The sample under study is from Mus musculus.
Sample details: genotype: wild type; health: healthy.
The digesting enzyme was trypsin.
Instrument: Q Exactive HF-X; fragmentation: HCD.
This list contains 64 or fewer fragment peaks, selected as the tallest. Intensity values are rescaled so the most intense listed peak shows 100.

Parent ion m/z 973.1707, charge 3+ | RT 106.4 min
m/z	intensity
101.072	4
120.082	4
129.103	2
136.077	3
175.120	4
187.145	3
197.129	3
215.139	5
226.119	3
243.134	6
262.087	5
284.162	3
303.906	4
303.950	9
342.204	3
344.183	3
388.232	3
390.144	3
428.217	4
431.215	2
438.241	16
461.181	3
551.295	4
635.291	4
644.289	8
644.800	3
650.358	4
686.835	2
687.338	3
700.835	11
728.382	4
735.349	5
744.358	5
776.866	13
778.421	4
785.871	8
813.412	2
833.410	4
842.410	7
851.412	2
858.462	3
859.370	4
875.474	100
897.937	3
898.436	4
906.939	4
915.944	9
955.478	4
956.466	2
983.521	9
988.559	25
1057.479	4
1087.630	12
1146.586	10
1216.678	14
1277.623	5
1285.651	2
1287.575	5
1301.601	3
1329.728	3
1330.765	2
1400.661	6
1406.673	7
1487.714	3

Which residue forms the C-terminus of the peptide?
Arginine (R)

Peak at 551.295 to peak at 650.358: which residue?
The spacing of 99.063 matches valine (V), whose residue mass is 99.068.

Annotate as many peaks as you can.
175.120 (y1), 388.232 (y3), 551.295 (y4), 650.358 (y5), 778.421 (y6), 875.474 (y7), 438.241 (y7²⁺), 988.559 (y8), 1087.630 (y9), 1216.678 (y10), 1329.728 (y11), 262.087 (b2), 390.144 (b3), 461.181 (b4), 1057.479 (b10), 1287.575 (b12), 644.289 (b12²⁺), 1400.661 (b13), 700.835 (b13²⁺), 1487.714 (b14), 744.358 (b14²⁺), 851.412 (b16²⁺), 915.944 (b17²⁺), 858.462 (y7-NH3), 635.291 (b12-H2O²⁺), 735.349 (b14-H2O²⁺), 785.871 (b15-H2O²⁺), 842.410 (b16-H2O²⁺), 906.939 (b17-H2O²⁺), 956.466 (b18-H2O²⁺), 187.145 (int(TL-CO)), 197.129 (int(TL-H2O)), 215.139 (int(TL)), 226.119 (int(PQ)), 243.134 (int(EL)), 342.204 (int(LEV)), 344.183 (int(TEL)), 431.215 (int(TELS)), 101.072 (imm. Q), 120.082 (imm. F), 136.077 (imm. Y)

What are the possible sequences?
TC(+57.02)QALAAHGFTELSTLEVLPQVYNVR, probability 0.99
Likely co-fragmented peptide: IAQDLEMYGINYFEIK (2+), giving 428.217 (b4), 813.412 (y6), 983.521 (y8), 1146.586 (y9), 1277.623 (y10), 1406.673 (y11)